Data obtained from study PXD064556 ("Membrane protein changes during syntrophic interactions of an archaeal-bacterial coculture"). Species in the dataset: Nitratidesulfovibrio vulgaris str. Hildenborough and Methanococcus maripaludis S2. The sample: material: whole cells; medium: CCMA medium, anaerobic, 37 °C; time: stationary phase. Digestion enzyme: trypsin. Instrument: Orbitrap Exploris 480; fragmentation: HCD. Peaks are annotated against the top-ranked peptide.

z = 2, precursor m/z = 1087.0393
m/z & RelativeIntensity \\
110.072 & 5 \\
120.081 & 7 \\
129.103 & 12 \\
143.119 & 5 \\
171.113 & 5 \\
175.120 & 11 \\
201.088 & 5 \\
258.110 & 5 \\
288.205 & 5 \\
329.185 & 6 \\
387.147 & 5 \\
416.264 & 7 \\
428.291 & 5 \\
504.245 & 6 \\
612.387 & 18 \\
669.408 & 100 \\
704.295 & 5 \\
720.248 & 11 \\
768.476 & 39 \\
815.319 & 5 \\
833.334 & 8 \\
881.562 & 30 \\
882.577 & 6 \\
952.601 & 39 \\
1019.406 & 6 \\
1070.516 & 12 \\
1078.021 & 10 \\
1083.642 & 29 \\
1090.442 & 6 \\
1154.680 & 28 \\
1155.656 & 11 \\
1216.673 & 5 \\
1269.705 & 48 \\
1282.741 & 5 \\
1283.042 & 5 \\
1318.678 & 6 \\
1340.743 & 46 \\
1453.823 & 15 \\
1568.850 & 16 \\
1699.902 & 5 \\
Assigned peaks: y1 +R = 175.120, y2 +I = 288.205, y3 +Q = 416.264, y5 +PV = 612.387, y6 +G = 669.408, y7 +V = 768.476, y8 +L = 881.562, y9 +A = 952.601, y10 +M = 1083.642, y11 +A = 1154.680, y12 +D = 1269.705, y13 +A = 1340.743, y14 +L = 1453.823, y15 +D = 1568.850, y16 +M = 1699.902, b2 +AE = 201.088, b3 +G = 258.110, b7 = 720.248, b8 +L = 833.334, b10 +AD = 1019.406, b11 +A = 1090.442
Sequences that fit:
1. AEGESMDLADAMALVGPVQIR (99%)
Modified residues: none
Molecular formula: C91H153N25O32S2
Precursor error: +3.9 ppm
From protein: L-lactate dehydrogenase (ldh, P62051)
Location: 39-59
Observed mass: 2172.064 Da
Order not fixed by the main ion series: A1-E2, E4-S5, P17-V18